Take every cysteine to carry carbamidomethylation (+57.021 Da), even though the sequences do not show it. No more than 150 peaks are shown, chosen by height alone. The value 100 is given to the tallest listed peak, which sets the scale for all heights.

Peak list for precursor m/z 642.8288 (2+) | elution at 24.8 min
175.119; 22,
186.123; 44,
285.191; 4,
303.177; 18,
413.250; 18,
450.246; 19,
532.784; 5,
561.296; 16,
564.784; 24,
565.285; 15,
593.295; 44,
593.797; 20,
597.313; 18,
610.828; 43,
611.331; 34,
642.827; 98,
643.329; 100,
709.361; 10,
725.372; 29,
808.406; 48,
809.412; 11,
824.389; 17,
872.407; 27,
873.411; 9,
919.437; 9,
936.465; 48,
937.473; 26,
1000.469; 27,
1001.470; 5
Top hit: VGKQM[Oxidation]QFFGAR
Est. probability: 99%
PTMs: oxidation on M5
Elemental formula: C57H89N17O15S
Calculated monoisotopic mass: 1283.6445 Da
Precursor error: -1.1 ppm
Explained intensity: 96%
Backbone bonds with an ion: 9 of 10
Explained peaks:
ion	m/z
y1	175.12
internal GK	186.12
b3	285.19
y3	303.18
b4	413.25
y4	450.25
y9-CH4SO^2+	532.78
y10-CH4SO^2+	561.30
y9^2+	564.78
y9^2+ isotope	565.29
y10^2+	593.30
y10^2+ isotope	593.80
y5	597.31
parent-CH4SO^2+	610.83
parent-CH4SO^2+ isotope	611.33
parent^2+	642.83
parent^2+ isotope	643.33
y6	725.37
y7-CH4SO	808.41
y7-CH4SO isotope	809.41
y7	872.41
y7 isotope	873.41
y8-CH4SO	936.47
y8-CH4SO isotope	937.47
y8	1000.47
y8 isotope	1001.47

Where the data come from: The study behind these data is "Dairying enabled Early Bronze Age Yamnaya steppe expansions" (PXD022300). Sample details: organism: Homo sapiens; material: dental calculus (ancient). Digestion protease: trypsin. Spectrometer: Q Exactive HF.